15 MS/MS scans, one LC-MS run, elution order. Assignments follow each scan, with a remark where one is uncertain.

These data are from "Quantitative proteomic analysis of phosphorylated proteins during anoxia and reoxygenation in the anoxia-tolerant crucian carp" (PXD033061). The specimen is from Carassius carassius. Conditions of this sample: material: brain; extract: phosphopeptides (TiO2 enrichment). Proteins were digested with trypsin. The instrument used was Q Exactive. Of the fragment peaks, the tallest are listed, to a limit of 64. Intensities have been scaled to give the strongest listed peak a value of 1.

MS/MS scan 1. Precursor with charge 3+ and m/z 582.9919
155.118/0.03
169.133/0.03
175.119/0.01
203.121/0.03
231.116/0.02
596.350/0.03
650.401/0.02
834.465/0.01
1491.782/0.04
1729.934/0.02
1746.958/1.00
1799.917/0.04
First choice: unknown

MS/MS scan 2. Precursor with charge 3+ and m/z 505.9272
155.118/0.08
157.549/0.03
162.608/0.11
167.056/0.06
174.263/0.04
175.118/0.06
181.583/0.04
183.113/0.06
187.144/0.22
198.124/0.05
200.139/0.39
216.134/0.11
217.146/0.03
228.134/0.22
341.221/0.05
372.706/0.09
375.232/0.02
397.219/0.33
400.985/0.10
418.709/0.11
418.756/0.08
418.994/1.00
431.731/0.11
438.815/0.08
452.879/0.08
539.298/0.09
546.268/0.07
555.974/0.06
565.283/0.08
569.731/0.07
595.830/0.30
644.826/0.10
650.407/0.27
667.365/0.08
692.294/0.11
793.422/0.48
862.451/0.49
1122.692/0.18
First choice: NLLSKS(ph)PPSHSLR
Certainty: 0.70
Other contenders: none of these 0.30
Peaks accounted for:
155.118/0.08 <n/a>
157.549/0.03 <n/a>
162.608/0.11 <n/a>
167.056/0.06 <n/a>
174.263/0.04 <n/a>
175.118/0.06 <y1+>
181.583/0.04 <n/a>
183.113/0.06 <n/a>
187.144/0.22 <n/a>
198.124/0.05 <SK-H2O internal>
200.139/0.39 <a2+>
216.134/0.11 <SK internal>
217.146/0.03 <n/a>
228.134/0.22 <b2+>
341.221/0.05 <b3+>
372.706/0.09 <n/a>
375.232/0.02 <y3+>
397.219/0.33 <y7++>
400.985/0.10 <n/a>
418.709/0.11 <n/a>
418.756/0.08 <n/a>
418.994/1.00 <n/a>
431.731/0.11 <y8-H3PO4++>
438.815/0.08 <n/a>
452.879/0.08 <n/a>
539.298/0.09 <y10-H3PO4++>
546.268/0.07 <n/a>
555.974/0.06 <n/a>
565.283/0.08 <n/a>
569.731/0.07 <n/a>
595.830/0.30 <y11-H3PO4++>
644.826/0.10 <y11++>
650.407/0.27 <n/a>
667.365/0.08 <n/a>
692.294/0.11 <n/a>
793.422/0.48 <y7+>
862.451/0.49 <y8-H3PO4+>
1122.692/0.18 <n/a>

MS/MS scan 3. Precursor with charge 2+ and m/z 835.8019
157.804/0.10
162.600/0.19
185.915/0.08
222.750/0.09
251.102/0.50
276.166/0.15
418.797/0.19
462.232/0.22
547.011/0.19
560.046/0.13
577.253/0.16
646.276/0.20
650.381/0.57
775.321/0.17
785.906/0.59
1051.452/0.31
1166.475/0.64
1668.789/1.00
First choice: DYQDNYQS(ph)DGETR
Certainty: 0.90
Mods: phosphorylation on S8
Molecular formula: C64H92N19O32P
Bond coverage: 3 of 12
Peaks accounted for:
157.804/0.10 <n/a>
162.600/0.19 <n/a>
185.915/0.08 <n/a>
222.750/0.09 <n/a>
251.102/0.50 <a2+>
276.166/0.15 <y2+>
418.797/0.19 <n/a>
462.232/0.22 <y4+>
547.011/0.19 <n/a>
560.046/0.13 <n/a>
577.253/0.16 <y5+>
646.276/0.20 <y6-H3PO4+>
650.381/0.57 <n/a>
775.321/0.17 <n/a>
785.906/0.59 <n/a>
1051.452/0.31 <y9-H3PO4+>
1166.475/0.64 <y10-H3PO4+>
1668.789/1.00 <n/a>

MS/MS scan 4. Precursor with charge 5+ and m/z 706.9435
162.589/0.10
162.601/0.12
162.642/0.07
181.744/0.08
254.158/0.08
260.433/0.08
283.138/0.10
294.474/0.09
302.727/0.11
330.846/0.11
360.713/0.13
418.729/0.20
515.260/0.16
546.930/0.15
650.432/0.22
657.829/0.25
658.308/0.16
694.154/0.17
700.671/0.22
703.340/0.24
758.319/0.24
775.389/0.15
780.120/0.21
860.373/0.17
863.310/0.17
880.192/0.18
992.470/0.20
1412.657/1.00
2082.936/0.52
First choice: unassigned

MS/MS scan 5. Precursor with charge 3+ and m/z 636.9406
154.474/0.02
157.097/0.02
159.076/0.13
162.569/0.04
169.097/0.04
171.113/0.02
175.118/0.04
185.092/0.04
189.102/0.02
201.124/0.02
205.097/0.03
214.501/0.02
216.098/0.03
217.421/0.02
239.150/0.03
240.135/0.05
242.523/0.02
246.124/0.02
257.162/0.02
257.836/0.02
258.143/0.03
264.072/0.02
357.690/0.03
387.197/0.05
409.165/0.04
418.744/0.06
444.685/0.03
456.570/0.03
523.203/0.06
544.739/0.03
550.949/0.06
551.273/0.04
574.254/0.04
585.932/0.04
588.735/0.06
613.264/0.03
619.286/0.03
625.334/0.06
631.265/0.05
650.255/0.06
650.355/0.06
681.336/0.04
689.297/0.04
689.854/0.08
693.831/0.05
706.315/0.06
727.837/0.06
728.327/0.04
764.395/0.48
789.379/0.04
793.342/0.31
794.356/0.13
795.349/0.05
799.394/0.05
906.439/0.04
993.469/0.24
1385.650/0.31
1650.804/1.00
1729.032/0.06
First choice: APSTS(ph)PSAHSISSMTPDR
Certainty: 0.95
Mods: phosphorylation on S5
Molecular formula: C74H122N23O32PS
Bond coverage: 10 of 17
Peaks accounted for:
154.474/0.02 <n/a>
157.097/0.02 <n/a>
159.076/0.13 <n/a>
162.569/0.04 <n/a>
169.097/0.04 <b2+>
171.113/0.02 <n/a>
175.118/0.04 <y1+>
185.092/0.04 <n/a>
189.102/0.02 <n/a>
201.124/0.02 <n/a>
205.097/0.03 <n/a>
214.501/0.02 <n/a>
216.098/0.03 <n/a>
217.421/0.02 <n/a>
239.150/0.03 <n/a>
240.135/0.05 <n/a>
242.523/0.02 <n/a>
246.124/0.02 <n/a>
257.162/0.02 <n/a>
257.836/0.02 <n/a>
258.143/0.03 <n/a>
264.072/0.02 <n/a>
357.690/0.03 <n/a>
387.197/0.05 <y3+>
409.165/0.04 <n/a>
418.744/0.06 <n/a>
444.685/0.03 <n/a>
456.570/0.03 <n/a>
523.203/0.06 <n/a>
544.739/0.03 <n/a>
550.949/0.06 <n/a>
551.273/0.04 <n/a>
574.254/0.04 <n/a>
585.932/0.04 <n/a>
588.735/0.06 <n/a>
613.264/0.03 <y17+++>
619.286/0.03 <y5+>
625.334/0.06 <n/a>
631.265/0.05 <p-NH3+++>
650.255/0.06 <n/a>
650.355/0.06 <n/a>
681.336/0.04 <n/a>
689.297/0.04 <y6-NH3+>
689.854/0.08 <n/a>
693.831/0.05 <n/a>
706.315/0.06 <y6+>
727.837/0.06 <y14-H3PO4++>
728.327/0.04 <n/a>
764.395/0.48 <n/a>
789.379/0.04 <n/a>
793.342/0.31 <y7+>
794.356/0.13 <n/a>
795.349/0.05 <n/a>
799.394/0.05 <n/a>
906.439/0.04 <y8+>
993.469/0.24 <y9+>
1385.650/0.31 <y13+>
1650.804/1.00 <n/a>
1729.032/0.06 <n/a>

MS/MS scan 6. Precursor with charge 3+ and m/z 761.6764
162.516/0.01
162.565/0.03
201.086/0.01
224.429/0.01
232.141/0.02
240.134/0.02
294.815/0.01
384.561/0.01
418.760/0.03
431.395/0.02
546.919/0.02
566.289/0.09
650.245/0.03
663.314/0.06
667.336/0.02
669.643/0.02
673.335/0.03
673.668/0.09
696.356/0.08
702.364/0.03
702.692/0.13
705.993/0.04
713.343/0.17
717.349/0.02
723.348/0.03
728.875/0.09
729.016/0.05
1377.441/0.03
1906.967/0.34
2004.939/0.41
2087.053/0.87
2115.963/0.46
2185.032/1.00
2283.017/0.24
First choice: PT(ph)PRQS(ph)PVEEREVLSGEGR
Certainty: 0.45
Other contenders: none of these 0.55
Peaks accounted for:
162.516/0.01 <n/a>
162.565/0.03 <n/a>
201.086/0.01 <n/a>
224.429/0.01 <n/a>
232.141/0.02 <y2+>
240.134/0.02 <n/a>
294.815/0.01 <n/a>
384.561/0.01 <n/a>
418.760/0.03 <n/a>
431.395/0.02 <n/a>
546.919/0.02 <n/a>
566.289/0.09 <y10++>
650.245/0.03 <n/a>
663.314/0.06 <n/a>
667.336/0.02 <n/a>
669.643/0.02 <n/a>
673.335/0.03 <n/a>
673.668/0.09 <n/a>
696.356/0.08 <n/a>
702.364/0.03 <n/a>
702.692/0.13 <n/a>
705.993/0.04 <n/a>
713.343/0.17 <n/a>
717.349/0.02 <n/a>
723.348/0.03 <n/a>
728.875/0.09 <y13++>
729.016/0.05 <p-H3PO4+++>
1377.441/0.03 <n/a>
1906.967/0.34 <y17-H3PO4+>
2004.939/0.41 <y17+>
2087.053/0.87 <n/a>
2115.963/0.46 <n/a>
2185.032/1.00 <n/a>
2283.017/0.24 <p+>

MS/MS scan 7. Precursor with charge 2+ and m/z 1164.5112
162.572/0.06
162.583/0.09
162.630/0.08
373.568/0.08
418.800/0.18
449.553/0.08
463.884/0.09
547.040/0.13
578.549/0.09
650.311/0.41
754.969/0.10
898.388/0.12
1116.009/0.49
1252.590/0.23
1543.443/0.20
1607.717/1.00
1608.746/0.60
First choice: SSETSTQPEEGPSIEGLSTS(ph)PK
Certainty: 0.40
Other contenders: SSETSTQPEEGPSIEGLS(ph)TSPK 0.10; SSETSTQPEEGPSIEGLST(ph)SPK 0.10; none of these 0.40
The peaks do not settle the modification site.
Peaks accounted for, assuming the first:
162.572/0.06 <n/a>
162.583/0.09 <n/a>
162.630/0.08 <n/a>
373.568/0.08 <n/a>
418.800/0.18 <n/a>
449.553/0.08 <n/a>
463.884/0.09 <n/a>
547.040/0.13 <n/a>
578.549/0.09 <n/a>
650.311/0.41 <n/a>
754.969/0.10 <n/a>
898.388/0.12 <y8+>
1116.009/0.49 <n/a>
1252.590/0.23 <y12+>
1543.443/0.20 <n/a>
1607.717/1.00 <y15+>
1608.746/0.60 <n/a>

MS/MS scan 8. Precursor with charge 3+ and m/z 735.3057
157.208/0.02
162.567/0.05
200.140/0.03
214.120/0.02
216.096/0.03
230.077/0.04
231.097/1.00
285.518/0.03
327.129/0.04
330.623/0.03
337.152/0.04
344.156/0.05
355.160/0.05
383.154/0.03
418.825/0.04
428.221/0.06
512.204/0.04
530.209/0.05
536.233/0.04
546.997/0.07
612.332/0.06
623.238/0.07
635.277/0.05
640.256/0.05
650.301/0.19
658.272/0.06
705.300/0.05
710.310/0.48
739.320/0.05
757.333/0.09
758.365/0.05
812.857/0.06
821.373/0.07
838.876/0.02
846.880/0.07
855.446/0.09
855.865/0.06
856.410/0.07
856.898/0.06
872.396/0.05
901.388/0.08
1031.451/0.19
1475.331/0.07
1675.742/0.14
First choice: QSQPSTAREDELS(ph)ETSFPD
Certainty: 0.45
Other contenders: QSQPSTAREDELSET(ph)SFPD 0.20; QSQPS(ph)TAREDELSETSFPD 0.10; QSQPSTAREDELSETS(ph)FPD 0.05; none of these 0.20
The peaks do not settle the modification site.
Peaks accounted for, assuming the first:
157.208/0.02 <n/a>
162.567/0.05 <n/a>
200.140/0.03 <n/a>
214.120/0.02 <n/a>
216.096/0.03 <b2+>
230.077/0.04 <n/a>
231.097/1.00 <y2+>
285.518/0.03 <n/a>
327.129/0.04 <b3-NH3+>
330.623/0.03 <n/a>
337.152/0.04 <n/a>
344.156/0.05 <b3+>
355.160/0.05 <n/a>
383.154/0.03 <n/a>
418.825/0.04 <n/a>
428.221/0.06 <n/a>
512.204/0.04 <n/a>
530.209/0.05 <n/a>
536.233/0.04 <n/a>
546.997/0.07 <n/a>
612.332/0.06 <n/a>
623.238/0.07 <n/a>
635.277/0.05 <n/a>
640.256/0.05 <n/a>
650.301/0.19 <n/a>
658.272/0.06 <n/a>
705.300/0.05 <n/a>
710.310/0.48 <n/a>
739.320/0.05 <y13-H3PO4++>
757.333/0.09 <n/a>
758.365/0.05 <n/a>
812.857/0.06 <n/a>
821.373/0.07 <b15-H3PO4++>
838.876/0.02 <n/a>
846.880/0.07 <n/a>
855.446/0.09 <n/a>
855.865/0.06 <n/a>
856.410/0.07 <b8+>
856.898/0.06 <n/a>
872.396/0.05 <n/a>
901.388/0.08 <n/a>
1031.451/0.19 <n/a>
1475.331/0.07 <n/a>
1675.742/0.14 <n/a>

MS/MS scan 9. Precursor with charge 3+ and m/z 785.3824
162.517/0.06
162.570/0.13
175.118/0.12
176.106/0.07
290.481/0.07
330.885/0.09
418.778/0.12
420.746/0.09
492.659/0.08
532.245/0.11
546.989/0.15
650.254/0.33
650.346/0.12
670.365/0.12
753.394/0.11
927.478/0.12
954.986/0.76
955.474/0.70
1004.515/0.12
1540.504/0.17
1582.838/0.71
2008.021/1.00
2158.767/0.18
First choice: no reliable match

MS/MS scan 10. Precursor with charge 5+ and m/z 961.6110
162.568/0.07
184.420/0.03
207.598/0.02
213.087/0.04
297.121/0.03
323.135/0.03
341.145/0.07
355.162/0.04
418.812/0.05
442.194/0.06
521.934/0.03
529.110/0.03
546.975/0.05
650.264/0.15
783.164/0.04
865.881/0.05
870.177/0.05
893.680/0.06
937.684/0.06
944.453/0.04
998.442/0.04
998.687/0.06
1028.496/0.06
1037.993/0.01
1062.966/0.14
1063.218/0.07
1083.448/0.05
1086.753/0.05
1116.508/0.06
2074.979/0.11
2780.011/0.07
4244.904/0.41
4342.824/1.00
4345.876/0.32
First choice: unassigned

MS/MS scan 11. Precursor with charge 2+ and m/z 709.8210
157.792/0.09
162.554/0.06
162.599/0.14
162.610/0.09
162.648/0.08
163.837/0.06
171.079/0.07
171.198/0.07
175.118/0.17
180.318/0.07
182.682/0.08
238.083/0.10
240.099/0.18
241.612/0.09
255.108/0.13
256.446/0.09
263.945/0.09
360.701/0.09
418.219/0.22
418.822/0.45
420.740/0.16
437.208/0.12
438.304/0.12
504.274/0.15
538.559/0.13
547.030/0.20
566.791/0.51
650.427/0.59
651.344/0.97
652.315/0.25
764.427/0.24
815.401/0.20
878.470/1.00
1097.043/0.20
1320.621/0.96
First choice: STS(ph)GQNIFESLR
Certainty: 0.70
Other contenders: ST(ph)SGQNIFESLR 0.10; S(ph)TSGQNIFESLR 0.10
The peaks do not settle the modification site.
Peaks accounted for, assuming the first:
157.792/0.09 <n/a>
162.554/0.06 <n/a>
162.599/0.14 <n/a>
162.610/0.09 <n/a>
162.648/0.08 <n/a>
163.837/0.06 <n/a>
171.079/0.07 <n/a>
171.198/0.07 <n/a>
175.118/0.17 <y1+>
180.318/0.07 <n/a>
182.682/0.08 <n/a>
238.083/0.10 <n/a>
240.099/0.18 <n/a>
241.612/0.09 <n/a>
255.108/0.13 <n/a>
256.446/0.09 <n/a>
263.945/0.09 <n/a>
360.701/0.09 <n/a>
418.219/0.22 <n/a>
418.822/0.45 <n/a>
420.740/0.16 <n/a>
437.208/0.12 <n/a>
438.304/0.12 <n/a>
504.274/0.15 <y4+>
538.559/0.13 <n/a>
547.030/0.20 <n/a>
566.791/0.51 <y10-H3PO4++>
650.427/0.59 <n/a>
651.344/0.97 <y5+>
652.315/0.25 <n/a>
764.427/0.24 <y6+>
815.401/0.20 <n/a>
878.470/1.00 <y7+>
1097.043/0.20 <n/a>
1320.621/0.96 <n/a>

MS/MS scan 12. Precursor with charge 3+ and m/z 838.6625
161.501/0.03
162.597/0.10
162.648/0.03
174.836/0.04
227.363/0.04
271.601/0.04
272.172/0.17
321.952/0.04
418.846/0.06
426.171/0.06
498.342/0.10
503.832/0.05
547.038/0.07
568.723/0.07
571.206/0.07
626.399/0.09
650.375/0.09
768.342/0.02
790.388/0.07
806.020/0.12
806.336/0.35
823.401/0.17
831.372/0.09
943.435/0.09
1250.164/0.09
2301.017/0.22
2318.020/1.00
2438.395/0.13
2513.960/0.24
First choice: (ac)-MMEHS(ph)ASDS(ph)ETEDHVQPLLR
Certainty: 0.10
Other contenders: (ac)-MMEHS(ph)AS(ph)DSETEDHVQPLLR 0.10; (ac)-MMEHSAS(ph)DS(ph)ETEDHVQPLLR 0.10; (ac)-MMEHS(ph)ASDSET(ph)EDHVQPLLR 0.10; none of these 0.60
The peaks do not settle the modification site.
Peaks accounted for, assuming the first:
161.501/0.03 <n/a>
162.597/0.10 <n/a>
162.648/0.03 <n/a>
174.836/0.04 <n/a>
227.363/0.04 <n/a>
271.601/0.04 <n/a>
272.172/0.17 <n/a>
321.952/0.04 <n/a>
418.846/0.06 <n/a>
426.171/0.06 <n/a>
498.342/0.10 <y4+>
503.832/0.05 <n/a>
547.038/0.07 <n/a>
568.723/0.07 <n/a>
571.206/0.07 <b4+>
626.399/0.09 <y5+>
650.375/0.09 <n/a>
768.342/0.02 <n/a>
790.388/0.07 <n/a>
806.020/0.12 <n/a>
806.336/0.35 <n/a>
823.401/0.17 <n/a>
831.372/0.09 <n/a>
943.435/0.09 <n/a>
1250.164/0.09 <n/a>
2301.017/0.22 <n/a>
2318.020/1.00 <n/a>
2438.395/0.13 <n/a>
2513.960/0.24 <p+>

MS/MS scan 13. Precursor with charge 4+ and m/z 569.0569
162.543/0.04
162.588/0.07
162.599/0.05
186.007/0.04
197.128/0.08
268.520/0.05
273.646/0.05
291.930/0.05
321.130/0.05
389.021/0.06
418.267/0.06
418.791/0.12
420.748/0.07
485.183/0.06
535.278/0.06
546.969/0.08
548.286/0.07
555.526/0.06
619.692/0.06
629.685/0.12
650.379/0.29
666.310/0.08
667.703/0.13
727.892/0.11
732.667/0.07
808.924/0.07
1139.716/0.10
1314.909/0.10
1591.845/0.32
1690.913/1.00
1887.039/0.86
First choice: unassigned

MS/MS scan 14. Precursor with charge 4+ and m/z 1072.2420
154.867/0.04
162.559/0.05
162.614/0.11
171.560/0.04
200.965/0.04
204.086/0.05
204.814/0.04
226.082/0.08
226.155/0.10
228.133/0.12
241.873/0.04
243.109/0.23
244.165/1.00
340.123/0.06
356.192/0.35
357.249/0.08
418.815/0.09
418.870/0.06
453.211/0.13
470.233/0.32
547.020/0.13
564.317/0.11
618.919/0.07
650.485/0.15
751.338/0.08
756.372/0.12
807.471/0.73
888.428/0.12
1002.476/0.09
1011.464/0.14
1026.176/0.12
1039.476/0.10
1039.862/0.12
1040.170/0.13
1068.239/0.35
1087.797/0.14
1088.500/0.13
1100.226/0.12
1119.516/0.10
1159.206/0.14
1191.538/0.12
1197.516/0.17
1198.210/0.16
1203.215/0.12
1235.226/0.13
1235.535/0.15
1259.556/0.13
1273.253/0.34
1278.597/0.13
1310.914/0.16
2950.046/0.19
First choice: INQNLNDTLEELENQDMSSDKTQDANHTLS(ph)PGGPAAIPK
Certainty: 0.40
Other contenders: INQNLNDTLEELENQDMSSDKTQDANHT(ph)LSPGGPAAIPK 0.05; none of these 0.55
The peaks do not settle the modification site.
Peaks accounted for, assuming the first:
154.867/0.04 <n/a>
162.559/0.05 <n/a>
162.614/0.11 <n/a>
171.560/0.04 <n/a>
200.965/0.04 <n/a>
204.086/0.05 <n/a>
204.814/0.04 <n/a>
226.082/0.08 <n/a>
226.155/0.10 <y2-H2O+>
228.133/0.12 <b2+>
241.873/0.04 <n/a>
243.109/0.23 <n/a>
244.165/1.00 <y2+>
340.123/0.06 <n/a>
356.192/0.35 <b3+>
357.249/0.08 <y3+>
418.815/0.09 <n/a>
418.870/0.06 <n/a>
453.211/0.13 <b4-NH3+>
470.233/0.32 <b4+>
547.020/0.13 <n/a>
564.317/0.11 <n/a>
618.919/0.07 <n/a>
650.485/0.15 <n/a>
751.338/0.08 <n/a>
756.372/0.12 <n/a>
807.471/0.73 <y9+>
888.428/0.12 <n/a>
1002.476/0.09 <n/a>
1011.464/0.14 <n/a>
1026.176/0.12 <n/a>
1039.476/0.10 <n/a>
1039.862/0.12 <n/a>
1040.170/0.13 <n/a>
1068.239/0.35 <n/a>
1087.797/0.14 <n/a>
1088.500/0.13 <n/a>
1100.226/0.12 <n/a>
1119.516/0.10 <n/a>
1159.206/0.14 <n/a>
1191.538/0.12 <n/a>
1197.516/0.17 <n/a>
1198.210/0.16 <n/a>
1203.215/0.12 <n/a>
1235.226/0.13 <y34+++>
1235.535/0.15 <n/a>
1259.556/0.13 <y24++>
1273.253/0.34 <n/a>
1278.597/0.13 <n/a>
1310.914/0.16 <y36+++>
2950.046/0.19 <n/a>

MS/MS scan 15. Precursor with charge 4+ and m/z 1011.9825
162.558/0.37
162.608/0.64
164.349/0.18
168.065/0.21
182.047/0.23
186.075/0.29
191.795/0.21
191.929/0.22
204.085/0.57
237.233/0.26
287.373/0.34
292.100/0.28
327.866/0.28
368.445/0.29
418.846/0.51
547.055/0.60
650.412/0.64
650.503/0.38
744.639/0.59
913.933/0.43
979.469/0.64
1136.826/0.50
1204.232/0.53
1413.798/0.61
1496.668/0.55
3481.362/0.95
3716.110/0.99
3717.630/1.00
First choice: no peptide assigned